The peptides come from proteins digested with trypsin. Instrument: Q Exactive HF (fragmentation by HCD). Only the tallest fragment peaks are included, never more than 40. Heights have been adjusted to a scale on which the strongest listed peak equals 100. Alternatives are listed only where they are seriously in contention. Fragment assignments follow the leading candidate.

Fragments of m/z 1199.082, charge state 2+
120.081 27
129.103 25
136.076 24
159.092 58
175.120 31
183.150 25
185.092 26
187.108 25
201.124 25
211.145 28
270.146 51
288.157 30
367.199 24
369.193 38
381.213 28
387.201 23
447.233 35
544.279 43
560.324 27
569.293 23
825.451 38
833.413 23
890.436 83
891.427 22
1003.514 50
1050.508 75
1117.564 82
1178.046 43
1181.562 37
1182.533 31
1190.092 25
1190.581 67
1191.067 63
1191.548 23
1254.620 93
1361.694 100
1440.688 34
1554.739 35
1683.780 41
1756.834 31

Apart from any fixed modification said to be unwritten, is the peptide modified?
Modifications to report: none.

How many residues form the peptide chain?
Residue count: 21.

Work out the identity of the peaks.
175.120,y1
447.233,y4
560.324,y5
833.413,y8
890.436,y9
1003.514,y10
1117.564,y11
1254.620,y12
1440.688,y13
1554.739,y14
1683.780,y15
201.124,b2
387.201,b3
369.193,b3-H2O
1190.092,precursor-H2O++
1190.581,precursor-NH3++
159.092,imm. W

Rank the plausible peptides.
LSWIDVENWHNLGGSEIGTNR (near certain, 99%)

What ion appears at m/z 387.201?
Peak m/z 387.201 -> b3: the first 3 residues (LSW), charge 1+.

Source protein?
ATP-dependent 6-phosphofructokinase subunit alpha (PFK1, P16861), residues 645 to 665.